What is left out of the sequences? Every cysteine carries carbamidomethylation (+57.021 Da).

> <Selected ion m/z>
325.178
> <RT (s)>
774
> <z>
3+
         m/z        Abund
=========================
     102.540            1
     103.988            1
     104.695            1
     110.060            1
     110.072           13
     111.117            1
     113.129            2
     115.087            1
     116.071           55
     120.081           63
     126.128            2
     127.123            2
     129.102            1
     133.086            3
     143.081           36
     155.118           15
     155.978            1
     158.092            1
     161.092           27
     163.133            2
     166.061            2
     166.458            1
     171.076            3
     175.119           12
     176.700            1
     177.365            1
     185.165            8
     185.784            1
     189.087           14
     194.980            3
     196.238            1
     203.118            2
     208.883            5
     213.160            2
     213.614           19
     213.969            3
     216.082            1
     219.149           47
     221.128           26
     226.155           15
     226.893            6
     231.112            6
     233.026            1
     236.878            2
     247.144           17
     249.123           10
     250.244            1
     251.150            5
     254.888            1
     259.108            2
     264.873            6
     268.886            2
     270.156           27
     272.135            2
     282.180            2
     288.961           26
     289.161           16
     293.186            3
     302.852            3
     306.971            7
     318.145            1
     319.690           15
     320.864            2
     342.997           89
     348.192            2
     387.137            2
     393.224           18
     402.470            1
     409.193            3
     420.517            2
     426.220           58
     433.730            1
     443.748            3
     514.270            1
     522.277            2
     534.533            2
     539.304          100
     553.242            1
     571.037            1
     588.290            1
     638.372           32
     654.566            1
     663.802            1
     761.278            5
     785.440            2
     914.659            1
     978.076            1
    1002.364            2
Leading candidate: STFVLHNR
Conf.: near certain, 99%
Elemental formula: C43H68N14O12
Explained intensity: 62%
Cleavages seen: 7 of 7
From protein: Zinc finger protein 805 (ZNF805, Q5CZA5)
Taxon: Homo sapiens
Residues the ladder does not order: none
Annotated peaks: 539.304 y4+, 120.081 Imm-F, 426.220 y3+, 219.149 int(FV-CO), 638.372 y5+, 270.156 y4++, 161.092 a2+, 221.128 int(TF-CO), 213.614 y3++, 393.224 y6++, 247.144 int(FV), 289.161 y2+, 319.690 y5++, 189.087 b2+, 110.072 Imm-H, 175.119 y1+, 249.123 int(TF), 185.165 int(VL-CO), 231.112 int(TF-H2O), 251.150 int(LH), 171.076 b2-H2O+, 443.748 y7++, 409.193 y3-NH3+, 785.440 y6+, 522.277 y4-NH3+, 213.160 int(VL), 348.192 int(TFV), 272.135 y2-NH3+, 318.145 b3-H2O+, 158.092 y1-NH3+

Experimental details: Source species: Homo sapiens. The sample: strain: U2OS; material: cells; extract: SUMO-modified peptides enriched; method: Q Exactive HF, fractionated; fraction: fraction 5. The digest was prepared with trypsin. Fragmentation by HCD.